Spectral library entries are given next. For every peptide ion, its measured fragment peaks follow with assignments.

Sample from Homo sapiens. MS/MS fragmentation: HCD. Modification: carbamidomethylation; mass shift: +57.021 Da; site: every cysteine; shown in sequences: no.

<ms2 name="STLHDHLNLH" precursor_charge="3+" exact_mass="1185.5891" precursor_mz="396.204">
<peaks>
  <Peak mz="110.065" h="5"/>
  <Peak mz="110.072" h="88" ion="imm. H"/>
  <Peak mz="116.071" h="37"/>
  <Peak mz="116.078" h="5"/>
  <Peak mz="120.081" h="19"/>
  <Peak mz="129.102" h="20"/>
  <Peak mz="130.087" h="5"/>
  <Peak mz="136.076" h="3"/>
  <Peak mz="143.081" h="21"/>
  <Peak mz="144.719" h="3"/>
  <Peak mz="147.113" h="12"/>
  <Peak mz="152.309" h="4"/>
  <Peak mz="156.077" h="100" ion="y1"/>
  <Peak mz="161.092" h="12" ion="a2"/>
  <Peak mz="166.061" h="7"/>
  <Peak mz="168.412" h="3"/>
  <Peak mz="169.063" h="4"/>
  <Peak mz="175.119" h="6"/>
  <Peak mz="178.134" h="5"/>
  <Peak mz="185.056" h="11"/>
  <Peak mz="187.145" h="7"/>
  <Peak mz="189.087" h="9" ion="b2"/>
  <Peak mz="189.460" h="4"/>
  <Peak mz="203.067" h="5"/>
  <Peak mz="211.733" h="3"/>
  <Peak mz="228.134" h="5" ion="int. LN"/>
  <Peak mz="231.062" h="8"/>
  <Peak mz="234.124" h="5"/>
  <Peak mz="235.082" h="4"/>
  <Peak mz="246.181" h="7"/>
  <Peak mz="251.151" h="31" ion="y2-H2O"/>
  <Peak mz="252.344" h="4"/>
  <Peak mz="253.094" h="28" ion="int. HD"/>
  <Peak mz="258.228" h="5"/>
  <Peak mz="269.162" h="6" ion="y2"/>
  <Peak mz="310.032" h="5"/>
  <Peak mz="325.701" h="5"/>
  <Peak mz="347.228" h="9"/>
  <Peak mz="348.159" h="5"/>
  <Peak mz="366.177" h="10" ion="y3-NH3"/>
  <Peak mz="372.140" h="7"/>
  <Peak mz="374.690" h="7" ion="y6^2+"/>
  <Peak mz="383.206" h="19" ion="y3"/>
  <Peak mz="385.272" h="6"/>
  <Peak mz="443.221" h="38" ion="y7^2+"/>
  <Peak mz="446.297" h="7"/>
  <Peak mz="480.225" h="5"/>
  <Peak mz="485.227" h="6"/>
  <Peak mz="494.047" h="5"/>
  <Peak mz="495.122" h="5"/>
  <Peak mz="496.288" h="10" ion="y4"/>
  <Peak mz="499.763" h="5" ion="y8^2+"/>
  <Peak mz="556.323" h="6"/>
  <Peak mz="559.383" h="10"/>
  <Peak mz="593.302" h="6"/>
  <Peak mz="633.348" h="7" ion="y5"/>
  <Peak mz="730.356" h="19"/>
  <Peak mz="748.367" h="10"/>
  <Peak mz="895.862" h="6"/>
</peaks>
</ms2>
How sure: 99%

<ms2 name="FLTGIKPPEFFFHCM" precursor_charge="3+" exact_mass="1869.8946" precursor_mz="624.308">
<peaks>
  <Peak mz="129.102" h="83"/>
  <Peak mz="133.043" h="3" ion="imm. C(cam)"/>
  <Peak mz="143.118" h="10" ion="int. GI-CO"/>
  <Peak mz="159.092" h="7"/>
  <Peak mz="171.113" h="3" ion="int. GI"/>
  <Peak mz="173.129" h="26"/>
  <Peak mz="175.119" h="9"/>
  <Peak mz="185.165" h="3"/>
  <Peak mz="201.123" h="19"/>
  <Peak mz="215.139" h="9" ion="int. LT"/>
  <Peak mz="219.112" h="3"/>
  <Peak mz="233.165" h="100" ion="a2"/>
  <Peak mz="242.149" h="3"/>
  <Peak mz="242.186" h="3" ion="int. IK"/>
  <Peak mz="243.133" h="11"/>
  <Peak mz="254.150" h="7" ion="int. LTG-H2O"/>
  <Peak mz="261.160" h="28" ion="b2"/>
  <Peak mz="272.160" h="18" ion="int. LTG"/>
  <Peak mz="284.199" h="3"/>
  <Peak mz="285.134" h="4" ion="int. FH"/>
  <Peak mz="298.096" h="4" ion="int. HC"/>
  <Peak mz="310.089" h="23" ion="y2"/>
  <Peak mz="324.155" h="4" ion="int. PPE"/>
  <Peak mz="357.248" h="3"/>
  <Peak mz="401.215" h="4" ion="b4-H2O"/>
  <Peak mz="425.262" h="4"/>
  <Peak mz="432.203" h="6" ion="int. FFH"/>
  <Peak mz="447.147" h="19" ion="y3"/>
  <Peak mz="471.222" h="4" ion="int. PPEF"/>
  <Peak mz="497.311" h="3"/>
  <Peak mz="524.330" h="3"/>
  <Peak mz="594.211" h="3" ion="y4"/>
  <Peak mz="606.256" h="18" ion="y9^2+"/>
  <Peak mz="618.292" h="3" ion="int. PPEFF"/>
  <Peak mz="637.415" h="4"/>
  <Peak mz="643.346" h="5"/>
  <Peak mz="670.299" h="6" ion="y10^2+"/>
  <Peak mz="670.804" h="7" ion="y10^2+ isotope"/>
  <Peak mz="692.876" h="3"/>
  <Peak mz="694.358" h="6"/>
  <Peak mz="731.848" h="4"/>
  <Peak mz="737.369" h="3"/>
  <Peak mz="739.318" h="3"/>
  <Peak mz="741.284" h="8" ion="y5"/>
  <Peak mz="752.438" h="3"/>
  <Peak mz="765.362" h="9" ion="int. PPEFFF"/>
  <Peak mz="805.876" h="12" ion="y13^2+"/>
  <Peak mz="806.376" h="16" ion="y13^2+ isotope"/>
  <Peak mz="819.445" h="3"/>
  <Peak mz="830.401" h="6"/>
  <Peak mz="830.904" h="8"/>
  <Peak mz="871.488" h="4"/>
  <Peak mz="886.941" h="4"/>
  <Peak mz="888.352" h="4" ion="y6"/>
  <Peak mz="902.421" h="9"/>
  <Peak mz="943.482" h="9"/>
  <Peak mz="1019.385" h="3"/>
  <Peak mz="1034.575" h="16"/>
  <Peak mz="1064.532" h="4"/>
  <Peak mz="1114.438" h="13" ion="y8"/>
  <Peak mz="1148.621" h="8"/>
  <Peak mz="1164.596" h="7"/>
  <Peak mz="1165.625" h="3"/>
  <Peak mz="1211.502" h="59" ion="y9"/>
</peaks>
</ms2>
How sure: 99%

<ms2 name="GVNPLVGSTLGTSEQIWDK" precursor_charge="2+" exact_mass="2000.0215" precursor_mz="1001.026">
<peaks>
  <Peak mz="100.601" h="5"/>
  <Peak mz="101.072" h="5" ion="imm. Q"/>
  <Peak mz="104.053" h="4"/>
  <Peak mz="109.184" h="5"/>
  <Peak mz="120.081" h="23"/>
  <Peak mz="129.067" h="5"/>
  <Peak mz="129.103" h="34" ion="a2"/>
  <Peak mz="130.087" h="5" ion="y1-NH3"/>
  <Peak mz="136.076" h="18"/>
  <Peak mz="143.119" h="7"/>
  <Peak mz="147.113" h="31" ion="y1"/>
  <Peak mz="157.098" h="20" ion="b2"/>
  <Peak mz="159.093" h="7" ion="imm. W"/>
  <Peak mz="173.129" h="8"/>
  <Peak mz="183.150" h="23" ion="int. PL-CO"/>
  <Peak mz="201.123" h="6"/>
  <Peak mz="211.145" h="34" ion="int. PL"/>
  <Peak mz="212.104" h="6" ion="int. NP"/>
  <Peak mz="213.088" h="4"/>
  <Peak mz="215.140" h="4" ion="int. TL"/>
  <Peak mz="215.383" h="4"/>
  <Peak mz="244.167" h="7"/>
  <Peak mz="262.141" h="19" ion="y2"/>
  <Peak mz="271.142" h="33" ion="b3"/>
  <Peak mz="308.161" h="6"/>
  <Peak mz="310.214" h="17" ion="int. PLV"/>
  <Peak mz="325.190" h="31" ion="int. NPL"/>
  <Peak mz="328.289" h="5"/>
  <Peak mz="339.203" h="7"/>
  <Peak mz="367.235" h="6" ion="int. PLVG"/>
  <Peak mz="368.195" h="22" ion="b4"/>
  <Peak mz="370.213" h="8"/>
  <Peak mz="407.230" h="6"/>
  <Peak mz="424.260" h="10" ion="int. VNPL"/>
  <Peak mz="436.263" h="5"/>
  <Peak mz="448.222" h="34" ion="y3"/>
  <Peak mz="453.284" h="20" ion="a5"/>
  <Peak mz="464.252" h="17" ion="b5-NH3"/>
  <Peak mz="481.275" h="33" ion="b5"/>
  <Peak mz="552.353" h="9" ion="a6"/>
  <Peak mz="563.321" h="26" ion="b6-NH3"/>
  <Peak mz="580.347" h="37" ion="b6"/>
  <Peak mz="602.044" h="5"/>
  <Peak mz="664.361" h="6"/>
  <Peak mz="689.364" h="9" ion="y5"/>
  <Peak mz="739.438" h="5"/>
  <Peak mz="861.389" h="5"/>
  <Peak mz="865.950" h="23" ion="y16^2+"/>
  <Peak mz="880.450" h="7"/>
  <Peak mz="894.344" h="7"/>
  <Peak mz="905.429" h="7" ion="y7"/>
  <Peak mz="944.269" h="11"/>
  <Peak mz="944.479" h="7"/>
  <Peak mz="1006.476" h="8" ion="y8"/>
  <Peak mz="1048.445" h="6"/>
  <Peak mz="1063.511" h="55" ion="y9"/>
  <Peak mz="1176.583" h="20" ion="y10"/>
  <Peak mz="1277.638" h="22" ion="y11"/>
  <Peak mz="1364.637" h="19"/>
  <Peak mz="1403.674" h="9" ion="y13-H2O"/>
  <Peak mz="1421.703" h="100" ion="y13"/>
  <Peak mz="1520.742" h="22" ion="y14"/>
  <Peak mz="1545.908" h="6"/>
  <Peak mz="1731.904" h="7"/>
</peaks>
</ms2>
How sure: 99%

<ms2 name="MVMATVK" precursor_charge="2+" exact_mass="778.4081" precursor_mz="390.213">
<peaks>
  <Peak mz="110.072" h="2"/>
  <Peak mz="110.097" h="1"/>
  <Peak mz="120.082" h="1"/>
  <Peak mz="129.067" h="1"/>
  <Peak mz="129.103" h="19" ion="y1-H2O"/>
  <Peak mz="130.087" h="8" ion="y1-NH3"/>
  <Peak mz="136.077" h="6"/>
  <Peak mz="147.114" h="14" ion="y1"/>
  <Peak mz="149.024" h="49"/>
  <Peak mz="155.119" h="7"/>
  <Peak mz="158.101" h="62"/>
  <Peak mz="167.035" h="5"/>
  <Peak mz="173.094" h="1" ion="int. AT"/>
  <Peak mz="173.130" h="4"/>
  <Peak mz="175.090" h="1" ion="int. MA-CO"/>
  <Peak mz="175.120" h="7"/>
  <Peak mz="183.114" h="2"/>
  <Peak mz="186.096" h="1"/>
  <Peak mz="197.130" h="1"/>
  <Peak mz="201.125" h="2" ion="y4-NH3^2+"/>
  <Peak mz="203.086" h="7" ion="int. MA"/>
  <Peak mz="203.123" h="100" ion="a2"/>
  <Peak mz="215.140" h="1"/>
  <Peak mz="226.156" h="1"/>
  <Peak mz="228.173" h="3" ion="y2-H2O"/>
  <Peak mz="231.118" h="15" ion="b2"/>
  <Peak mz="246.159" h="1"/>
  <Peak mz="246.183" h="15" ion="y2"/>
  <Peak mz="254.151" h="4"/>
  <Peak mz="284.012" h="8"/>
  <Peak mz="286.092" h="1"/>
  <Peak mz="286.124" h="30" ion="int. MAT-H2O"/>
  <Peak mz="288.206" h="1"/>
  <Peak mz="302.155" h="1" ion="int. VMA"/>
  <Peak mz="304.135" h="16" ion="int. MAT"/>
  <Peak mz="313.027" h="3"/>
  <Peak mz="329.221" h="2" ion="y3-H2O"/>
  <Peak mz="346.186" h="2"/>
  <Peak mz="347.232" h="14" ion="y3"/>
  <Peak mz="357.198" h="12"/>
  <Peak mz="374.217" h="2"/>
  <Peak mz="375.209" h="3"/>
  <Peak mz="385.144" h="1"/>
  <Peak mz="385.193" h="24"/>
  <Peak mz="400.259" h="6" ion="y4-H2O"/>
  <Peak mz="403.203" h="7" ion="int. VMAT"/>
  <Peak mz="418.269" h="12" ion="y4"/>
  <Peak mz="457.213" h="1"/>
  <Peak mz="484.263" h="4"/>
  <Peak mz="531.301" h="9" ion="y5-H2O"/>
  <Peak mz="549.311" h="67" ion="y5"/>
  <Peak mz="630.370" h="3" ion="y6-H2O"/>
  <Peak mz="648.276" h="1"/>
  <Peak mz="648.380" h="26" ion="y6"/>
  <Peak mz="658.365" h="3"/>
</peaks>
</ms2>
How sure: 99%